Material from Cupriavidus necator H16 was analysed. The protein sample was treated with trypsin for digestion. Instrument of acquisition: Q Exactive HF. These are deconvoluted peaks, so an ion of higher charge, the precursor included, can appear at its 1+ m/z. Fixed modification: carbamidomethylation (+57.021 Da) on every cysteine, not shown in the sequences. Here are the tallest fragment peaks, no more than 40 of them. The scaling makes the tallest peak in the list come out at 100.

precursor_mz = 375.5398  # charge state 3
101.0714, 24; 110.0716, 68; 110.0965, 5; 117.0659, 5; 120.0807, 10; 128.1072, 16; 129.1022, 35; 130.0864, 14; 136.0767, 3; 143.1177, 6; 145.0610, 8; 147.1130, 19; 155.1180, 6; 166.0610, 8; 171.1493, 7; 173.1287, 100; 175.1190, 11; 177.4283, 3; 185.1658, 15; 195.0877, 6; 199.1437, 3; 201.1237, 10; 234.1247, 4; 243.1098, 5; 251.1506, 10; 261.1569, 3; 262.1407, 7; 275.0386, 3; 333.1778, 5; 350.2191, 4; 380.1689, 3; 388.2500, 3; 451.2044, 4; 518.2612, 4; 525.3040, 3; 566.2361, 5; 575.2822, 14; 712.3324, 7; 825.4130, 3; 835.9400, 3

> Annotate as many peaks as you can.
y1 147.1130; y2 262.1407; y3 333.1778; y5 518.2612; y6 575.2822; y7 712.3324; y8 825.4130; b2 201.1237; y1-H2O 129.1022; y1-NH3 130.0864; a2 173.1287; int VV-CO 171.1493; int HG 195.0877; int VV 199.1437; int GGQ 243.1098; int LH 251.1506; int VLH 350.2191; int HGGQ 380.1689; Q immonium 101.0714; H immonium 110.0716

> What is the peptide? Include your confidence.
TVVLHGGQADK
How sure: 99%
Other candidates: n/a

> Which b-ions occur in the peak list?
b2.

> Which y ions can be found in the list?
y1, y2, y3, y5, y6, y7 and y8.